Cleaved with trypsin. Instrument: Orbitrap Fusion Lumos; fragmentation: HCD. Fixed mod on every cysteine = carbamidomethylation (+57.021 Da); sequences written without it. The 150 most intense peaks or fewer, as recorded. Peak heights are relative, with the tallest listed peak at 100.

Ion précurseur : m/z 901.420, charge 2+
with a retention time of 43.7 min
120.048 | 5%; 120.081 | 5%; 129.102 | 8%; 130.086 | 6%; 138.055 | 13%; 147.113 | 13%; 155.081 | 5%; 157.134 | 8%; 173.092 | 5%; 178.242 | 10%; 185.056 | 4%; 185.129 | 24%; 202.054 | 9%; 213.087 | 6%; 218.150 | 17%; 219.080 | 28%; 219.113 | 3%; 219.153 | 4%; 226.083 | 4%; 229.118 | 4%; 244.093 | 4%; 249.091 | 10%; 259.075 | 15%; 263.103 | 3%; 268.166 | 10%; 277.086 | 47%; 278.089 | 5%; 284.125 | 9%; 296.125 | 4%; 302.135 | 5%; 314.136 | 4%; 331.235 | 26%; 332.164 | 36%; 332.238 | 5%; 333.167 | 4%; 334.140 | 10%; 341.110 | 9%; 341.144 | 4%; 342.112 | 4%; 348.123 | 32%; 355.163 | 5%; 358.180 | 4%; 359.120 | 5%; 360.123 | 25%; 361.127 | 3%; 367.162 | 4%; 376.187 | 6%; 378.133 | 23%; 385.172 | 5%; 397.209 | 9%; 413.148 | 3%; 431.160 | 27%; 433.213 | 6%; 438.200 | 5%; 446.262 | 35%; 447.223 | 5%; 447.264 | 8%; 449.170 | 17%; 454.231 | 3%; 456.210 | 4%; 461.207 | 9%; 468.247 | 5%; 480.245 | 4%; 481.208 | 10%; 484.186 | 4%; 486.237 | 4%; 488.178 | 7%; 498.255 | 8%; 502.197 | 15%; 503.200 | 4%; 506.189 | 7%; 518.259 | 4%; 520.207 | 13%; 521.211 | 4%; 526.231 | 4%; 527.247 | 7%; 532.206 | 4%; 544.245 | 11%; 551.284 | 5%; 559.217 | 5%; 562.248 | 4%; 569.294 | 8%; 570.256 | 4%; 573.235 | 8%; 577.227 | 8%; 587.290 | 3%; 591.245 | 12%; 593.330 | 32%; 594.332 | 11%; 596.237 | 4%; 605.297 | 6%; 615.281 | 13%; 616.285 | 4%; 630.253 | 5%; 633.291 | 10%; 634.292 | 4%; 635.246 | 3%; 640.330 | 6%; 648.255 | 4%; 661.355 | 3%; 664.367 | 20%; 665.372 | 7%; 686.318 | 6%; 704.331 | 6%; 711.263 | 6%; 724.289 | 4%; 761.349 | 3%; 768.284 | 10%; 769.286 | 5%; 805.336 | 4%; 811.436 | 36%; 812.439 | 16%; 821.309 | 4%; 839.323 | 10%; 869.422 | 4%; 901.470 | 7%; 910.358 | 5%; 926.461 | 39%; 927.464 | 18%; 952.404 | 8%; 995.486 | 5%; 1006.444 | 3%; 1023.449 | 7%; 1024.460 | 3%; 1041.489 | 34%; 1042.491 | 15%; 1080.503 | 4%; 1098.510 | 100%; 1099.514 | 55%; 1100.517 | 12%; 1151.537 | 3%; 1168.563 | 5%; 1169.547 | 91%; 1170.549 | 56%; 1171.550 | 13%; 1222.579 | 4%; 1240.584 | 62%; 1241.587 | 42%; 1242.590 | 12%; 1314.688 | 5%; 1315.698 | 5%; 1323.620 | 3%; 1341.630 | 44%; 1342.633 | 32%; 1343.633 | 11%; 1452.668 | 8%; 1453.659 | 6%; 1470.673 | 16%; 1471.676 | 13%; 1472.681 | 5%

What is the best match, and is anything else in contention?
IAM(+15.99)ETAAGN(+0.98)DFAFDLAK
Confidence: 0.99

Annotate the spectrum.
Imm-F = 120.081 | y1-H2O = 129.102 | y1-NH3 = 130.086 | y1 = 147.113 | int TA-H2O = 155.081 | a2 = 157.134 | int TA = 173.092 | b2 = 185.129 | y2 = 218.150 | int AM(+15.99) = 219.080 | int FA = 219.113 | y2 M+1 = 219.153 | int DL = 229.118 | int AGN(+0.98) = 244.093 | int M(+15.99)E-CO = 249.091 | int M(+15.99)E-H2O = 259.075 | int DF = 263.103 | b3-CH4SO = 268.166 | int M(+15.99)E = 277.086 | int M(+15.99)E M+1 = 278.089 | int ETA-H2O = 284.125 | int ETA = 302.135 | y3 = 331.235 | b3 = 332.164 | y3 M+1 = 332.238 | b3 M+1 = 333.167 | int DFA = 334.140 | int AM(+15.99)E = 348.123 | int AGN(+0.98)D = 359.120 | int M(+15.99)ET-H2O = 360.123 | int M(+15.99)ET-H2O M+1 = 361.127 | int FDL = 376.187 | int M(+15.99)ET = 378.133 | b4-CH4SO = 397.209 | a4 = 433.213 | y4 = 446.262 | int AFDL = 447.223 | y4 M+1 = 447.264 | int AM(+15.99)ET = 449.170 | b4 = 461.207 | int DFAF = 481.208 | b5-CH4SO = 498.255 | b5-H2O = 544.245 | b6-CH4SO = 569.294 | y5 = 593.330 | y5 M+1 = 594.332 | a6 = 605.297 | b6-H2O = 615.281 | b6-H2O M+1 = 616.285 | b6 = 633.291 | b6 M+1 = 634.292 | b7-CH4SO = 640.330 | y6 = 664.367 | y6 M+1 = 665.372 | b7-H2O = 686.318 | b7 = 704.331 | b8 = 761.349 | y7 = 811.436 | y7 M+1 = 812.439 | prec-CH4SO 2+ = 869.422 | y8 = 926.461 | y8 M+1 = 927.464 | y9 = 1041.489 | y9 M+1 = 1042.491 | y10-H2O = 1080.503 | y10 = 1098.510 | y10 M+1 = 1099.514 | y10 M+2 = 1100.517 | y11-H2O = 1151.537 | y11 = 1169.547 | y11 M+1 = 1170.549 | y11 M+2 = 1171.550 | y12-H2O = 1222.579 | y12 = 1240.584 | y12 M+1 = 1241.587 | y12 M+2 = 1242.590 | y13-H2O = 1323.620 | y13 = 1341.630 | y13 M+1 = 1342.633 | y13 M+2 = 1343.633 | y14-H2O = 1452.668 | y14 = 1470.673 | y14 M+1 = 1471.676 | y14 M+2 = 1472.681

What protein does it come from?
peptidylprolyl isomerase (CTM58_04850, A0A2M8TU74), residues 51 to 67; the same sequence is also encoded elsewhere (other genes: 10).

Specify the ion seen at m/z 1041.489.
m/z 1041.489: y9, the last 9 residues (NDFAFDLAK), charge 1+.